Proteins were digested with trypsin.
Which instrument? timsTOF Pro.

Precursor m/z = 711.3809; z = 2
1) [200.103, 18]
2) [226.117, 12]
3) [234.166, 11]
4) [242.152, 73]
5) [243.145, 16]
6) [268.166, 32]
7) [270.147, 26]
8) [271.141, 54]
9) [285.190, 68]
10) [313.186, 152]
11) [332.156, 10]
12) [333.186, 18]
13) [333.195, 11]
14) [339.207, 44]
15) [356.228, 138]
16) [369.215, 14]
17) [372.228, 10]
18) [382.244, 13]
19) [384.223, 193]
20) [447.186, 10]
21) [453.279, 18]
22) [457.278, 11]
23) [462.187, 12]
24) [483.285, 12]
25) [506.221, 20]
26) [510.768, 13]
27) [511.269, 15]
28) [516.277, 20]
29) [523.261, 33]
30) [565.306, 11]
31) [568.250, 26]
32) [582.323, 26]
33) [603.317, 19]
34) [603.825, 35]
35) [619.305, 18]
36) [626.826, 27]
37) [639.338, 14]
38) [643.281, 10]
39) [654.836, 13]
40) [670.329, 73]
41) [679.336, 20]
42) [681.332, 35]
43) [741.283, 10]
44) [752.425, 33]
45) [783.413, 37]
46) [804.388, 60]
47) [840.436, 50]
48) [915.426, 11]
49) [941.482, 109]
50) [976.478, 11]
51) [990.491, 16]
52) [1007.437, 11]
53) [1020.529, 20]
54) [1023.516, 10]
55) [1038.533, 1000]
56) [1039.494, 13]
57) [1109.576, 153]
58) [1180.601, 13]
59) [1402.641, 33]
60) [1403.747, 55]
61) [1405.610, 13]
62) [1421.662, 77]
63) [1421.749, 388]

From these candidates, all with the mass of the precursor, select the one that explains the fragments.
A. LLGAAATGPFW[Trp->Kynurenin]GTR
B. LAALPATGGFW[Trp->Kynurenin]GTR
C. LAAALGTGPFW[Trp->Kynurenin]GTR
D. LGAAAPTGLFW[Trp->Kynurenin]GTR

Final answer: D, LGAAAPTGLFW[Trp->Kynurenin]GTR. b and y ions matched: 5 for A, 5 for B, 5 for C and 16 for D.

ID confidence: 90%
Annotated peaks:
int. GAA: 200.103
b3: 242.152
int. APT: 270.147
int. GAAA: 271.141
a4: 285.190
b4: 313.186
y3: 333.186
a5: 356.228
int. PTGL: 369.215
b5: 384.223
y9-H2O^2: 510.768
y9-H2O^2 13C: 511.269
int. PTGLF: 516.277
y4: 523.261
b7: 582.323
b8: 639.338
y13^2: 654.836
y5: 670.329
b9: 752.425
y6: 783.413
y7: 840.436
y8: 941.482
y9-H2O: 1020.529
y9: 1038.533
y10: 1109.576
y11: 1180.601
prec: 1421.749